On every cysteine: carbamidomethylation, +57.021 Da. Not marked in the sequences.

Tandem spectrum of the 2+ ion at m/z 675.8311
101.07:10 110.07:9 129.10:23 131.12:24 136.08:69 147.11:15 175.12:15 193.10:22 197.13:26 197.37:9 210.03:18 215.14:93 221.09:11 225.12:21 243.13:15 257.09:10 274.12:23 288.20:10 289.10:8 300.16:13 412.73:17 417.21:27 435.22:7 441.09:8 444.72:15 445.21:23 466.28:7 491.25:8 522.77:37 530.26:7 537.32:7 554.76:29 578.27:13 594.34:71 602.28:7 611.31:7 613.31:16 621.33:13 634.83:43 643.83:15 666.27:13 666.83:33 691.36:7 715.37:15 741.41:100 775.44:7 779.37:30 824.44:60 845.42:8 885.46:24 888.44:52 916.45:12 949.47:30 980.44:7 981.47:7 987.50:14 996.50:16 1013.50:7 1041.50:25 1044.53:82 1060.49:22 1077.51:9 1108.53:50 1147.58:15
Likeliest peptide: EIGYM(ox)FGAYRK - very strong
Modified residues: oxidation on M5 | Calculated mass: 1349.6438 Da | Precursor error: +2.8 ppm | Intensity explained: 61% | Backbone bonds with an ion: 9 of 10 | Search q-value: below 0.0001 | Protein match: Glutamate dehydrogenase (SMACR_07546, A0A8S9A0U9) | Location: 161-171 | Stretches of unproven order: Y9-R10
Peak identities:
y1+: 147.11
y3+: 466.28
y4+: 537.32
y5+: 594.34
y6+: 741.41
y7+: 888.44
y7++: 444.72
y9+: 1108.53
y9++: 554.76
y10++: 611.31
b2+: 243.13
b3+: 300.16
y1-H2O+: 129.10
y7-CH4SO+: 824.44
y7-CH4SO++: 412.73
y9-CH4SO+: 1044.53
y9-CH4SO++: 522.77
b2-H2O+: 225.12
b4-H2O+: 445.21
a2+: 215.14
precursor-CH4SO++: 643.83
precursor-H2O++: 666.83
internal-GY-CO: 193.10
internal-GY: 221.09
immonium Y: 136.08

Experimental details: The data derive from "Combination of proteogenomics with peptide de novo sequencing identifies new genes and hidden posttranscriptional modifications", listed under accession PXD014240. In terms of species, the sample is from Sordaria macrospora. Sample details: strain: R19027 (wild type); genotype: wild type; genome: PRJNA391581; material: mycelium; time: 7 days; medium: BMM liquid medium; method: trypsin digestion, pH 8. The enzyme used for digestion was trypsin.